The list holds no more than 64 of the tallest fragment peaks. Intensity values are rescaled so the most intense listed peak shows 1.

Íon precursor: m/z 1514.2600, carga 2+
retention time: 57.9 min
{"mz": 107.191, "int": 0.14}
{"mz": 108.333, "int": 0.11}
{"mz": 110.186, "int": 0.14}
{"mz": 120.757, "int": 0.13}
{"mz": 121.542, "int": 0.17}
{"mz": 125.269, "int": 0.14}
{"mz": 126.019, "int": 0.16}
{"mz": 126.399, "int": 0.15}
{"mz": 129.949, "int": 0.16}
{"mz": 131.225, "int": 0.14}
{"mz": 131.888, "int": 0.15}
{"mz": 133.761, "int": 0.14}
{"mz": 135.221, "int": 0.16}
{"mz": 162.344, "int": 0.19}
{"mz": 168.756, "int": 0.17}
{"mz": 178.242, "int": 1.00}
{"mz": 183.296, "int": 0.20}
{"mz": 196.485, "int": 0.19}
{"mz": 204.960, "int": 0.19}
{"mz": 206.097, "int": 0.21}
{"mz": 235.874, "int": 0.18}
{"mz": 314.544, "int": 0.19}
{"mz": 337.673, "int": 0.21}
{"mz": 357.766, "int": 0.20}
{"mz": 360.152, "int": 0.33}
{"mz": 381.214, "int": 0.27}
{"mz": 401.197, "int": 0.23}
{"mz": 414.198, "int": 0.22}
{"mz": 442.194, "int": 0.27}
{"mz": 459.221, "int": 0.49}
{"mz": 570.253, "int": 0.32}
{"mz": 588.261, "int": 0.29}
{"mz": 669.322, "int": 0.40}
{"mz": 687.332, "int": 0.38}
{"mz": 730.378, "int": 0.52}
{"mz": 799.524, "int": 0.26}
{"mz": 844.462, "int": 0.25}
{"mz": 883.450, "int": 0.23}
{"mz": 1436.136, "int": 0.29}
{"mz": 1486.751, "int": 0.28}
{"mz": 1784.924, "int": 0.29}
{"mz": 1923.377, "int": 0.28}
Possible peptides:
#1 SSANVEVLTQDVDIAADEAQKLTFTFSK [0.90]
Theoretical neutral mass: 3026.5084 Da
Precursor mass error: -1.0 ppm
Intensity explained: 39%
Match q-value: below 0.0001
Identified fragments: 360.152: b4, 381.214: y3, 414.198: internal ANVE, 442.194: b5-17, 459.221: b5, 570.253: b6-18, 588.261: b6, 669.322: b7-18, 687.332: b7, 730.378: y6, 883.450: b9-18, 1784.924: y16

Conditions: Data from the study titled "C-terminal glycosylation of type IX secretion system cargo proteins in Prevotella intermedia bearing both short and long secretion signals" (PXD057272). The biological material was derived from Prevotella intermedia ATCC 25611 = DSM 20706. Sample conditions: strain: ATCC 25611; medium: brain-heart infusion and tryptic soy broth with hemin, vitamin K and cysteine; time: 24 h growth. enzyme=trypsin. The data come from Orbitrap Fusion Lumos.